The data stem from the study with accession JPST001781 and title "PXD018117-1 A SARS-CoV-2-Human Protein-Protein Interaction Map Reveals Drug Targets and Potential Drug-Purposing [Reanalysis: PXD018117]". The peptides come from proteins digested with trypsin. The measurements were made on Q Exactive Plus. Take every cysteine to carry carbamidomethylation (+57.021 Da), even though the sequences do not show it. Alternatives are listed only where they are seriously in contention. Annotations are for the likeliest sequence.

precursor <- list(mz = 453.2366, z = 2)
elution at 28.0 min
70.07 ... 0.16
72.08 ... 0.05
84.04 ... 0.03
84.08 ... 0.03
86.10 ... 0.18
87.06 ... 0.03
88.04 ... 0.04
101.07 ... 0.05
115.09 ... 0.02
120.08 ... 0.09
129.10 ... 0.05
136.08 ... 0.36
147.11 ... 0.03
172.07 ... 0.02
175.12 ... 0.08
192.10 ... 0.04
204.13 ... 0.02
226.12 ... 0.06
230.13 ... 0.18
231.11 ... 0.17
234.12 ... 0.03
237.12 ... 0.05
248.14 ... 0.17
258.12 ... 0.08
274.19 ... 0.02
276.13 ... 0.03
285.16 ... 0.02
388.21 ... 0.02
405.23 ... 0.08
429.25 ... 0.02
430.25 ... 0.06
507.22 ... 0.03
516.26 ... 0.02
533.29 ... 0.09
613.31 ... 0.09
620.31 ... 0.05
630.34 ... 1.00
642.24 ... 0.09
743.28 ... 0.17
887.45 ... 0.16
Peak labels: y1 +R at 175.12, y2 +V at 274.19, y3 +M at 405.23, y4 +Q at 533.29, y5 +P at 630.34, b2 +QF at 276.13, y4-NH3 at 516.26, y5-NH3 at 613.31, b2-H2O at 258.12, a1 at 101.07, a2 at 248.14, int(PQ) at 226.12, imm P at 70.07, imm V at 72.08, imm Q-NH3 at 84.04, imm F at 120.08
Assignment: QFPQMVR (99%)
Formula: C40H64N12O10S; Calculated monoisotopic mass: 904.4589 Da; Error: -0.3 ppm; Share of listed intensity explained: 53%; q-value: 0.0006